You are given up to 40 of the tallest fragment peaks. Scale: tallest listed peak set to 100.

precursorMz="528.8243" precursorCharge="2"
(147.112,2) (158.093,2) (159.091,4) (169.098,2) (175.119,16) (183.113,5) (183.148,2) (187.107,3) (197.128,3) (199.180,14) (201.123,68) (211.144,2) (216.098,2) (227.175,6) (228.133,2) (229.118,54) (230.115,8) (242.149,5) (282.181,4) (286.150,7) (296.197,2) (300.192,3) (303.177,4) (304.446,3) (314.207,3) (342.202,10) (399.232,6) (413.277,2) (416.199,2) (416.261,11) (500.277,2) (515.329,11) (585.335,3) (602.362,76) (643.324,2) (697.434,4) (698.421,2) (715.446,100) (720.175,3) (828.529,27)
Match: DLILSVLQR (high)
Modifications: none; Chemical formula: C47H85N13O14; Error: +0.1 ppm; Share of listed intensity explained: 91%; Backbone bonds with an ion: 7 of 8; From protein: Synaptotagmin-like protein 4 (SYTL4, Q96C24); Protein's organism: Homo sapiens; Measured neutral mass: 1055.634 Da; Order not fixed by the main ion series: D1-L2
Matched peaks: {"y6": 715.446, "y5": 602.362, "a2": 201.123, "b2": 229.118, "y7": 828.529, "y1": 175.119, "int LI-CO": 199.180, "y4": 515.329, "y3": 416.261, "b3": 342.202, "y2-NH3": 286.150, "y3-NH3": 399.232, "int LI": 227.175, "int LQ": 242.149, "y2": 303.177, "y6-H2O": 697.434, "int LSV-H2O": 282.181, "int LSV": 300.192, "int SV": 187.107, "y5-NH3": 585.335, "a3": 314.207, "y1-NH3": 158.093, "int ILSV": 413.277, "y6-NH3": 698.421, "int SV-H2O": 169.098}

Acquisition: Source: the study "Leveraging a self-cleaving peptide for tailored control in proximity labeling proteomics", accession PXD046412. The origin of the sample is Homo sapiens. Experimental condition: material: cells; extract: streptavidin pull-down of biotinylated proteins. Enzyme: trypsin. Spectra were acquired on Q Exactive HF. Multiply charged fragments may be listed at their singly charged m/z, since the data were charge-deconvoluted.